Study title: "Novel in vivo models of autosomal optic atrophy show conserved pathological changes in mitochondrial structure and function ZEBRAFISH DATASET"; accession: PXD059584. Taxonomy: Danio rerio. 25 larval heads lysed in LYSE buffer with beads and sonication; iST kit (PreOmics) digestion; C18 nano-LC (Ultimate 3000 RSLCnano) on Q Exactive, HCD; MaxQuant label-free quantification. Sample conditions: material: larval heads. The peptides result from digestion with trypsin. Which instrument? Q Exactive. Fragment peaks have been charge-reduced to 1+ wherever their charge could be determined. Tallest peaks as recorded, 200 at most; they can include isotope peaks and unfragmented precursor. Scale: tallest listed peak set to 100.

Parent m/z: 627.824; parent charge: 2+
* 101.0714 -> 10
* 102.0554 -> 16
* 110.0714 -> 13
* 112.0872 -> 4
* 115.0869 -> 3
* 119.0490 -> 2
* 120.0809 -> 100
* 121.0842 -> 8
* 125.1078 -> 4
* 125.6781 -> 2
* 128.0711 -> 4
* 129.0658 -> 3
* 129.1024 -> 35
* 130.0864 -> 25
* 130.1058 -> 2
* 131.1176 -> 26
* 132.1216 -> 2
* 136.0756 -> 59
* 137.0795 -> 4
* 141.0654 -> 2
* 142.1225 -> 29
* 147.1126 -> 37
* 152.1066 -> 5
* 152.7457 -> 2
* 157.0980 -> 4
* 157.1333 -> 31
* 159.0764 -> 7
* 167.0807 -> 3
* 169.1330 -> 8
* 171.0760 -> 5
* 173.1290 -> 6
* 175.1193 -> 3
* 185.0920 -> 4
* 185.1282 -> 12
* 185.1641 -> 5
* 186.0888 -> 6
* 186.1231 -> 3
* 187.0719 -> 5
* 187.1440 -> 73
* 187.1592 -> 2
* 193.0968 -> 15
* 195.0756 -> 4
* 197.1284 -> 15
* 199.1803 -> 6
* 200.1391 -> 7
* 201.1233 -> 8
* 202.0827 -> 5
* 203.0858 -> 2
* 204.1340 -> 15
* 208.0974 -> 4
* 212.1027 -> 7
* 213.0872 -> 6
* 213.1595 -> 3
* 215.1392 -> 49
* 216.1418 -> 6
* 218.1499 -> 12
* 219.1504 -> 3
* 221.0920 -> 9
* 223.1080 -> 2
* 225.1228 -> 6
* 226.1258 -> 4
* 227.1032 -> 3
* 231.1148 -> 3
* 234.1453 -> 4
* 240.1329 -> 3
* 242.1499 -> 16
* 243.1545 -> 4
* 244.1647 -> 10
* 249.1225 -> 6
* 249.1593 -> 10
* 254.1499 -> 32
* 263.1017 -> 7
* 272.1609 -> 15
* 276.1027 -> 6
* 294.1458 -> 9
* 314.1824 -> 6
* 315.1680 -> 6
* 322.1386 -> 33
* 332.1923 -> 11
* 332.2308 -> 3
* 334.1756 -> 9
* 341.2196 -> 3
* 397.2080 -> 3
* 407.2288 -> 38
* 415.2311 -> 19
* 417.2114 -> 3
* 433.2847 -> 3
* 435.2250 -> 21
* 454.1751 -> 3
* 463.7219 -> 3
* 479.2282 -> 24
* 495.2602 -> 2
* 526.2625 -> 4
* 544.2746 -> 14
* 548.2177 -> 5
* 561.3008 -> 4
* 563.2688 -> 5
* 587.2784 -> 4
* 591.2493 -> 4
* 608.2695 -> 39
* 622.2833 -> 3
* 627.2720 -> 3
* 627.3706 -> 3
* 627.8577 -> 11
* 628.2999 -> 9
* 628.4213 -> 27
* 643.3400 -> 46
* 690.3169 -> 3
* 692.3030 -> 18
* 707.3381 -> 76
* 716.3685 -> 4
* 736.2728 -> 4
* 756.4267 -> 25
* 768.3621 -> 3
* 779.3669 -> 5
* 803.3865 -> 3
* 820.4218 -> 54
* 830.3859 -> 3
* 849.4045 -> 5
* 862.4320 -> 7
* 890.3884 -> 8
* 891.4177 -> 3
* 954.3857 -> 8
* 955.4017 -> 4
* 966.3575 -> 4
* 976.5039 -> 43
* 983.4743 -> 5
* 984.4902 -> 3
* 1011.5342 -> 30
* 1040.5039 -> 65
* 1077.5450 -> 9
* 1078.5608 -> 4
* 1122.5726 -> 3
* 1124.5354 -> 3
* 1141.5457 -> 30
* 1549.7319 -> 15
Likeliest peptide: ITGYIVEM(+15.99)QGK - very strong, 99%
Modified residues: oxidation on M8
Chemical formula: C55H91N13O18S
Intensity explained: 60%
Species: Danio rerio
Measured neutral mass: 1253.633 Da
Residues the ladder does not order: none
Identified fragments: 101.0714: imm. Q, 102.0554: imm. E, 129.1024: y1-H2O, 130.0864: y1-NH3, 130.1058: y1-H2O 13C, 136.0756: imm. Y, 137.0795: imm. Y 13C, 141.0654: internal-TG-H2O, 147.1126: y1, 159.0764: internal-TG, 185.1641: internal-IV-CO, 186.0888: internal-QG, 186.1231: y2-H2O, 187.1440: a2, 193.0968: internal-GY-CO, 197.1284: b2-H2O, 204.1340: y2, 213.1595: internal-IV, 215.1392: b2, 216.1418: b2 13C, 221.0920: internal-GY, 244.1647: a3, 254.1499: b3-H2O, 272.1609: b3, 276.1027: internal-M(+15.99)Q, 314.1824: y3-H2O, 315.1680: y3-NH3, 322.1386: internal-TGY, 332.1923: y3, 334.1756: internal-GYI, 407.2288: a4, 415.2311: y4-CH4SO, 417.2114: b4-H2O, 435.2250: b4, 479.2282: y4, 544.2746: y5-CH4SO, 591.2493: y5-NH3, 608.2695: y5, 643.3400: y6-CH4SO, 690.3169: y6-NH3, 707.3381: y6, 756.4267: y7-CH4SO, 820.4218: y7, 976.5039: y9-CH4SO, 1040.5039: y9, 1124.5354: y10-NH3, 1141.5457: y10